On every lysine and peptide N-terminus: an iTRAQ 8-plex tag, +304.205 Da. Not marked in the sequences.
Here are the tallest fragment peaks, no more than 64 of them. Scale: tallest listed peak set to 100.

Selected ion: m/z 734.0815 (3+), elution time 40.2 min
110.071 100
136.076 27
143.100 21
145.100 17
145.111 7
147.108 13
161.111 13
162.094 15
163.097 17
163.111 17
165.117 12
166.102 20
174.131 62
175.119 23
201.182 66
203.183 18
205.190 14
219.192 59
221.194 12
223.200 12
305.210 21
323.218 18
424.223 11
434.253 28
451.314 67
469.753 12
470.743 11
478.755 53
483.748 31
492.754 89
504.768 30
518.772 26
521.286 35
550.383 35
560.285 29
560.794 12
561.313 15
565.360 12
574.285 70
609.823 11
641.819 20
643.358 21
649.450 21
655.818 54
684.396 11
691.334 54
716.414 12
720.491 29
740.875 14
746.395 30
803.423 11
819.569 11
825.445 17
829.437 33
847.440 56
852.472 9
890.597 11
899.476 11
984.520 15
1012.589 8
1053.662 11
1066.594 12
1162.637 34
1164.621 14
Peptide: ESPQTHYYAVAVVK
Conf.: good
Next best: none found
Formula: C87[13C]14H158N24[15N]2O28; Monoisotopic mass: 2199.2149 Da; Share of listed intensity explained: 50%; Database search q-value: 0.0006; Measured neutral mass: 2199.223 Da; Residues whose order the peaks leave open: P3-Q4
Labelled peaks: 110.071 = Imm-H, 492.754 = b6^2, 574.285 = b7^2, 451.314 = y1, 847.440 = b5, 655.818 = b8^2, 691.334 = b9^2, 521.286 = b2, 550.383 = y2, 829.437 = b5-18, 483.748 = b6-18^2, 746.395 = b4, 720.491 = y4, 434.253 = b1, 136.076 = Imm-Y, 305.210 = cleaved tag, 649.450 = y3, 984.520 = b6, 740.875 = b10^2, 890.597 = y6, 1053.662 = y7, 819.569 = y5

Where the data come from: Sampled organism(s): Bos taurus. The study examines how infection with the liver fluke Fasciola gigantica changes the serum proteome of water buffaloes, in search of diagnostic biomarkers. Infected and mock-infected buffaloes were sampled at 3, 42 and 70 days post-infection, and pooled serum samples were compared by iTRAQ 8-plex labelling. Selected proteins were then validated by PRM. The protease here was trypsin. The spectra come from LTQ Orbitrap, and fragmentation was by HCD.